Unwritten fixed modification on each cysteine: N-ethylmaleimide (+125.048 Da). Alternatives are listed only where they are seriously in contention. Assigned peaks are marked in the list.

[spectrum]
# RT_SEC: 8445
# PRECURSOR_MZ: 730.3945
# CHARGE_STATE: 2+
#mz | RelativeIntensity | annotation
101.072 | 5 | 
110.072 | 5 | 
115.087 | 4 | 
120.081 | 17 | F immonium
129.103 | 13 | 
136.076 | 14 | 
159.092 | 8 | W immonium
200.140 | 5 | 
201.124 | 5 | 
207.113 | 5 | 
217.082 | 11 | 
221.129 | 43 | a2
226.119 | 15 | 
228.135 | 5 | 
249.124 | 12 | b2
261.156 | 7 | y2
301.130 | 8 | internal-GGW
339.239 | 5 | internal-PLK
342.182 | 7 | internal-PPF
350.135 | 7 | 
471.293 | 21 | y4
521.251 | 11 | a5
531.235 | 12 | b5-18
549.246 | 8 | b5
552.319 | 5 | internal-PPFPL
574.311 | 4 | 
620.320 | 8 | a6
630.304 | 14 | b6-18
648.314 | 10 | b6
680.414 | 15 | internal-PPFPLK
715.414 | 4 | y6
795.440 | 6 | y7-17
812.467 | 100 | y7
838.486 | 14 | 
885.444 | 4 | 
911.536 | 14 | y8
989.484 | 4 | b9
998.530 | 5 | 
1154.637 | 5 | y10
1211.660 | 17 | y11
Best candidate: TFGGWVPPFPLKN
Estimated confidence: near certain
Lower-ranked matches: nothing close
Elemental formula: C73H102N16O16
Theoretical neutral mass: 1458.7660 Da
Matched intensity: 75%
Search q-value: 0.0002
Protein: LD38433p (Dmel\CG5112, Q9VBQ5)
Residues: 511-523
Order taken from the database: T1-F2, G4-W5, P8-F9, P10-L11, K12-N13

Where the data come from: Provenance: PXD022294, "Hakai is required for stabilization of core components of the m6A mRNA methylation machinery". This sample is of Drosophila melanogaster origin. Conditions of this sample: strain: S2R+; material: cells; silac mix: Hakai knockdown (heavy) vs lacZ control knockdown (light), forward. Peptides were produced with trypsin as the protease. Measured on Q Exactive Plus (HCD).